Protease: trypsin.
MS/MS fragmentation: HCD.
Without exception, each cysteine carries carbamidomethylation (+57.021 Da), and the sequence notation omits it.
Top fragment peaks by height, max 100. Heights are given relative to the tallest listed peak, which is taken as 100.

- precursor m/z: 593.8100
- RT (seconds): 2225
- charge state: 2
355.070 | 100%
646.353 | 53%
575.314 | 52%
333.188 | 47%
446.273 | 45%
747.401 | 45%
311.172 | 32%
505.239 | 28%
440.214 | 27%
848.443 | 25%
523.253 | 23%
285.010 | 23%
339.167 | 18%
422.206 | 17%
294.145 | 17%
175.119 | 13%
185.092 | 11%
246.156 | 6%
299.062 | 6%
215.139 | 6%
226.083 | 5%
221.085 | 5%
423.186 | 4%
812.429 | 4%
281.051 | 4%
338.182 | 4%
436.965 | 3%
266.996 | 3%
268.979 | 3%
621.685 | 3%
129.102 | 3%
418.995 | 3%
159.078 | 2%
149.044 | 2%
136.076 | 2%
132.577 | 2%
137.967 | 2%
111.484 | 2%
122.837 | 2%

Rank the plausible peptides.
1. (-17.03)-QNITTAEISAR (90%)

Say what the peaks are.
646.353 [y6]; 575.314 [y5]; 333.188 [y3]; 446.273 [y4]; 747.401 [y7]; 311.172 [a3]; 440.214 [b4]; 848.443 [y8]; 523.253 [b5-18]; 339.167 [b3]; 422.206 [b4-18]; 175.119 [y1]; 246.156 [y2]; 215.139 [IT internal]; 226.083 [b2]; 423.186 [b4-17]; 159.078 [SA internal]

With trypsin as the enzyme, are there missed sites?
Zero.

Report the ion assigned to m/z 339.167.
m/z 339.167 is b3: the first 3 residues (QNI), charge 1+.

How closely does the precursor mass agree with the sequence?
Taking 593.8068 as the calculated m/z, the error equals +5.5 ppm.